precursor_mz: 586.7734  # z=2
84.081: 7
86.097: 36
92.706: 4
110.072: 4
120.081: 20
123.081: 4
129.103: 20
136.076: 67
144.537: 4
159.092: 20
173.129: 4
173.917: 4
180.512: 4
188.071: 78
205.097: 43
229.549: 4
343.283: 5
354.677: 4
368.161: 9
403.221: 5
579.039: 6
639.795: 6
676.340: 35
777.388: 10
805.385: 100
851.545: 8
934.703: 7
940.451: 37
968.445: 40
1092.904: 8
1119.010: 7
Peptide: GRISFDEYW (0.90)
Molecular formula: C55H73N13O16
Calculated monoisotopic mass: 1171.5298 Da
Precursor mass error: +2.1 ppm
Neutral mass: 1171.532 Da
Order not fixed by the main ion series: G1-D6
Peaks accounted for: {"86.097": "imm(L/I)", "120.081": "imm(F)", "136.076": "imm(Y)", "159.092": "imm(W)", "205.097": "y1", "368.161": "y2", "676.340": "b6", "777.388": "a7", "805.385": "b7", "940.451": "a8", "968.445": "b8"}

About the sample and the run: The sample originates from Homo sapiens. Sample details: material: ovarian tumor tissue; clinical group: high-grade serous ovarian carcinoma; extract: MHC class I immunoprecipitated peptides (W6/32). The spectra come from peptides that were not subjected to protease digestion. Instrument for these spectra: Q Exactive HF.